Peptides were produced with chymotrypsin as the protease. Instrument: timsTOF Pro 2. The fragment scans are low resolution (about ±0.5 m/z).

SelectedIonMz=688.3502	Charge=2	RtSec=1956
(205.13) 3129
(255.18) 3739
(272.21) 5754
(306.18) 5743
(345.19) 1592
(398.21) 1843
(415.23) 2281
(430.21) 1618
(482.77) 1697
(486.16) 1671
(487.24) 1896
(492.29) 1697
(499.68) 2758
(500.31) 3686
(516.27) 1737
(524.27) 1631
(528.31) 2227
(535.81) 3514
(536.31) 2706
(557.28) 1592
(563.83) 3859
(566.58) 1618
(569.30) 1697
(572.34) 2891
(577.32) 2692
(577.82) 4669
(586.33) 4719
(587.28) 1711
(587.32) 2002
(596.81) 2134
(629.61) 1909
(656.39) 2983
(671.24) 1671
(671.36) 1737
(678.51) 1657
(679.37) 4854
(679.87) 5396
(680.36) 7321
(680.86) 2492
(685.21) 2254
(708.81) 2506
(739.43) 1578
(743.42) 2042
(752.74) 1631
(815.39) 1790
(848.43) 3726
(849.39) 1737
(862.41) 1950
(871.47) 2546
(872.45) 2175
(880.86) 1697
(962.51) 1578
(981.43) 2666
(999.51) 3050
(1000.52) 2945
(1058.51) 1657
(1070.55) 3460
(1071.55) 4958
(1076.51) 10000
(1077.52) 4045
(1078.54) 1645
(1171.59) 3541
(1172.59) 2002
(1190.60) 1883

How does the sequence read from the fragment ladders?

A neutral mass of 1374.686 Da follows from the precursor at m/z 688.3502 with charge 2+.

y series from the C-terminal end, starting value H2O + H+ (19.018):
y1 205.13: +186.11 = W
y2 306.18: +101.05 = T
y(n) 848.43: +542.25 = a stretch of undetermined residues
y(n) 1076.51: +228.08 = perhaps D + L/I, or E + V, or M + P, or N + N (order unknown)
The gap from the last y ion to the whole peptide (MH+) is 299.18, which corresponds to perhaps L/I + W (order unknown)

The b-ion series, read from the N-terminus, with a start of 1.007 (one proton):
b(n) 415.23: +414.22 = a stretch of undetermined residues
b(n) 528.31: +113.08 = L/I
b(n) 656.39: +128.08 = K/Q
b(n) 743.42: +87.03 = S
b(n) 871.47: +128.05 = perhaps K/Q, or A + G (order unknown)
b(n) 999.51: +128.04 = K/Q
b(n) 1070.55: +71.04 = A
b(n) 1171.59: +101.04 = T
MH+ - H2O - last b ion: 186.09 = W

Given the precursor mass, the b ion at 415.23 and the y ion at 1076.51 break bonds that are 115.04 apart: D

These steps get as far as (299.18 Da)DL(K/Q)S(128.05 Da)(K/Q)ATW, leaving the gaps open. Mass does not tell L from I, so L stands for either.

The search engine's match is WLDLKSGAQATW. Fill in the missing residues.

The gap of 299.18 is WL, calculated 299.163.
The gap of 128.05 is GA, calculated 128.059.
Peptide mass: 1374.693 Da (calculated).

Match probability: 99%
Interpreted peaks: 205.13 -> y1+; 272.21 -> a2+; 306.18 -> y2+; 415.23 -> b3+; 487.24 -> y4-H2O+; 500.31 -> a4+ or b9++; 528.31 -> b4+; 535.81 -> b10++; 586.33 -> b11++ or y11-H2O++; 656.39 -> b5+; 679.37 -> precursor-H2O++; 743.42 -> b6+; 848.43 -> y8+; 849.39 -> y8+ M+1; 871.47 -> b8+; 981.43 -> b9-H2O+; 999.51 -> b9+; 1058.51 -> y10-H2O+; 1070.55 -> b10+; 1076.51 -> y10+; 1077.52 -> y10+ M+1; 1171.59 -> b11+